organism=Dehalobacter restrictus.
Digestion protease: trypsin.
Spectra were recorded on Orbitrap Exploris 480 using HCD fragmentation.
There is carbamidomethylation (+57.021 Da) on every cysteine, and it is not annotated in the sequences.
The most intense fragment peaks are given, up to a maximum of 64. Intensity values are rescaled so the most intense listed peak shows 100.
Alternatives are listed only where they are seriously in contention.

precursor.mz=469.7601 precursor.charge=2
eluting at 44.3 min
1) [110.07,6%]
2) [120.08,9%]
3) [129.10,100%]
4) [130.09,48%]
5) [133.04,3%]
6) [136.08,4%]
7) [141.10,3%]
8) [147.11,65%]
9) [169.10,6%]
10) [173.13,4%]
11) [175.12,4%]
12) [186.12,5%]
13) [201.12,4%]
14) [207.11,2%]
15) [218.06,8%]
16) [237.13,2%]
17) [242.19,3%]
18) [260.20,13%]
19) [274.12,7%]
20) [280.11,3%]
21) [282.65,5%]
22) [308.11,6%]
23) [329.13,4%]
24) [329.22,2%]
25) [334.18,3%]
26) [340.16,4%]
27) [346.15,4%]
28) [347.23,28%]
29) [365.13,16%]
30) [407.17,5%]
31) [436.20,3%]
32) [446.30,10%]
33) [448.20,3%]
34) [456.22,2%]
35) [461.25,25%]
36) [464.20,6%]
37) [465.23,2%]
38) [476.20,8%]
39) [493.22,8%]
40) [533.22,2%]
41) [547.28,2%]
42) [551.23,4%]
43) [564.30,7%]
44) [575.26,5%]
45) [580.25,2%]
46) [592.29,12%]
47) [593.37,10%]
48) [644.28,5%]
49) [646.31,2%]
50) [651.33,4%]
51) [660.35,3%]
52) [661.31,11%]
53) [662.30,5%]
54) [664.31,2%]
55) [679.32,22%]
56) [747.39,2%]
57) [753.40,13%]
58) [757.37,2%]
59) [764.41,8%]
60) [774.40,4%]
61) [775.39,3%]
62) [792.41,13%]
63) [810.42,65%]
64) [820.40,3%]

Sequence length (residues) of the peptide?
8 residues in total.

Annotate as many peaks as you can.
y1 +K (147.11) | y2 +L (260.20) | y3 +S (347.23) | y4 +V (446.30) | y5 +F (593.37) | y6 +C (753.40) | y7 +G (810.42) | b2 +KG (186.12) | b3 +C (346.15) | b4 +F (493.22) | b5 +V (592.29) | b6 +S (679.32) | b6 2+ (340.16) | b7 +L (792.41) | y1-H2O (129.10) | y1-NH3 (130.09) | y2-H2O (242.19) | y3-H2O (329.22) | b2-NH3 (169.10) | b3-NH3 (329.13) | b4-NH3 (476.20) | b5-NH3 (575.26) | b6-H2O (661.31) | b6-NH3 (662.30) | b7-H2O (774.40) | a4 (465.23) | a5 (564.30) | a6 (651.33) | a7 (764.41) | parent-NH3 2+ (461.25) | internal SL-CO (173.13) | internal SL (201.12) | internal GC (218.06) | internal CF-CO (280.11) | internal CF (308.11) | internal FVS (334.18) | internal GCF (365.13) | internal CFV (407.17) | internal GCFV (464.20) | F immonium (120.08) | C(cam) immonium (133.04)

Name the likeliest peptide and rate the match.
KGCFVSLK (confidence 99%)